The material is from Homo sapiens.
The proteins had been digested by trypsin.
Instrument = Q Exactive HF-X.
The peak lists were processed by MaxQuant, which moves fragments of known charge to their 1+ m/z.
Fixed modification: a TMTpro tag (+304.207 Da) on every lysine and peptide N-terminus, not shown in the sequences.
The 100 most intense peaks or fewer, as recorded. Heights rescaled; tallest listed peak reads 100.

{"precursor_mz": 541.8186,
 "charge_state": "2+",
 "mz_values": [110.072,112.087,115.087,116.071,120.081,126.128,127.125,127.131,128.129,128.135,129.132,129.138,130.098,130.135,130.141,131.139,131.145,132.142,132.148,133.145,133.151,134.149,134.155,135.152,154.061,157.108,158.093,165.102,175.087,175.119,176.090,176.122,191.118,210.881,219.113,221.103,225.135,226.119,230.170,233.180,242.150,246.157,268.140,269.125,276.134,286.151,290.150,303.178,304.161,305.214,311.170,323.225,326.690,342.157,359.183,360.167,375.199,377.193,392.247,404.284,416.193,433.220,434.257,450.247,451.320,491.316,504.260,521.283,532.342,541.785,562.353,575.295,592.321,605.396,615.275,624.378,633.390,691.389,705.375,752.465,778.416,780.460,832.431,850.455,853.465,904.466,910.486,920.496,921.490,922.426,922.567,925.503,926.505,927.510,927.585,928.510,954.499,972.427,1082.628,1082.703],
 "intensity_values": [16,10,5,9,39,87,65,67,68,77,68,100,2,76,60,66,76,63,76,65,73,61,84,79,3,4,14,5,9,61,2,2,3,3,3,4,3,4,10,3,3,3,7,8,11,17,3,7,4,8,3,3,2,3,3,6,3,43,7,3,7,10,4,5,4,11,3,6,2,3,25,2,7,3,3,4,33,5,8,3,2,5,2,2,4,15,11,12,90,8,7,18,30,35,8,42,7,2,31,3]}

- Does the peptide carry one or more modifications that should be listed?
  No modifications to list.

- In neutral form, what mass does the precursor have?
  1081.623 Da; that is (m/z − 1.00728) times 2.

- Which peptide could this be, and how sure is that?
  SVAAFQR (0.99)

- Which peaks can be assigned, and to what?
  * 129.138 = reporter ion
* 126.128 = reporter ion
* 134.155 = reporter ion
* 135.152 = reporter ion
* 128.135 = reporter ion
* 130.135 = reporter ion
* 131.145 = reporter ion
* 132.148 = reporter ion
* 133.151 = reporter ion
* 129.132 = reporter ion
* 128.129 = reporter ion
* 127.131 = reporter ion
* 131.139 = reporter ion
* 133.145 = reporter ion
* 127.125 = reporter ion
* 132.142 = reporter ion
* 134.149 = reporter ion
* 175.119 = y1
* 130.141 = reporter ion
* 120.081 = immonium F
* 633.390 = b4
* 1082.628 = precursor
* 562.353 = b3
* 286.151 = y2-NH3
* 158.093 = y1-NH3
* 491.316 = b2
* 433.220 = y3-NH3
* 112.087 = immonium R-NH3
* 305.214 = tag ion
* 392.247 = b1
* 592.321 = y5
* 303.178 = y2
* 521.283 = y4
* 691.389 = y6
* 450.247 = y3
* 780.460 = b5
* 157.108 = y1-H2O
* 752.465 = a5
* 605.396 = a4
* 504.260 = y4-NH3
* 290.150 = int AAF
* 242.150 = int VAA
* 575.295 = y5-NH3
* 176.122 = y1 isotope

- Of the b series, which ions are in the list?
  b1, b2, b3, b4 and b5.

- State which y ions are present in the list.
  y1, y2, y3, y4, y5 and y6.